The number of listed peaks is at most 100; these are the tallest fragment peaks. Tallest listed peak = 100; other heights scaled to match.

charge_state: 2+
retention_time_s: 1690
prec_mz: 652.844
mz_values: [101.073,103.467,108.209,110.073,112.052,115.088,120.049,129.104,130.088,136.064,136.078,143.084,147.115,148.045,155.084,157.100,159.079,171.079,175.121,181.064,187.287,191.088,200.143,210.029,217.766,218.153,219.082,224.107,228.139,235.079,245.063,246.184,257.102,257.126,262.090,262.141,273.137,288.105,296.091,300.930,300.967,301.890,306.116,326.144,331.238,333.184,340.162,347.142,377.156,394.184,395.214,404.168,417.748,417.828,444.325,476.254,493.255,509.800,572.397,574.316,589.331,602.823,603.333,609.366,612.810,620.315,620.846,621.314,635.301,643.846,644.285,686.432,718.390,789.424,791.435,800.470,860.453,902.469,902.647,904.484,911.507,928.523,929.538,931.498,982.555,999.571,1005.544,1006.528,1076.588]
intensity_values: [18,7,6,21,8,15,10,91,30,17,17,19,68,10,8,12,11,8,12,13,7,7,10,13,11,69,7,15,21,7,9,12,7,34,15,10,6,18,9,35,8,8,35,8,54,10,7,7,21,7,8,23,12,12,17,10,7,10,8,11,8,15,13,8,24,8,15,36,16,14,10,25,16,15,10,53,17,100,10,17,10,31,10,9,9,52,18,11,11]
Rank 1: ASM[+15.9949]AQNNQIIAK, 0.99
Modifications: oxidation on M3 | Bond coverage: 9 of 11 | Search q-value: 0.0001 | Protein's organism: Leuconostoc gelidum | Residues the ladder does not order: A1-S2, N7-Q8
Peak labels:
y1	147.115
y2	218.153
y3	331.238
y4	444.325
y6	686.432
y7	800.470
y8	928.523
y9	999.571
b2	159.079
b3	306.116
b4	377.156
y1-18	129.104
y1-17	130.088
y2-18	200.143
y8-17	911.507
y9-17	982.555
b3-18	288.105
p-64^2+	620.846
p-18^2+	643.846
M[+15.9949]AQ internal	347.142
imm Q	101.073

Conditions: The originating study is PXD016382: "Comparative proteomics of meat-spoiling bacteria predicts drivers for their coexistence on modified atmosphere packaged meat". Experimental condition: material: bacterial cells; medium: meat simulation medium; time: exponential growth phase. The protein sample was treated with trypsin for digestion. Recorded with HCD fragmentation (instrument: Q Exactive HF-X).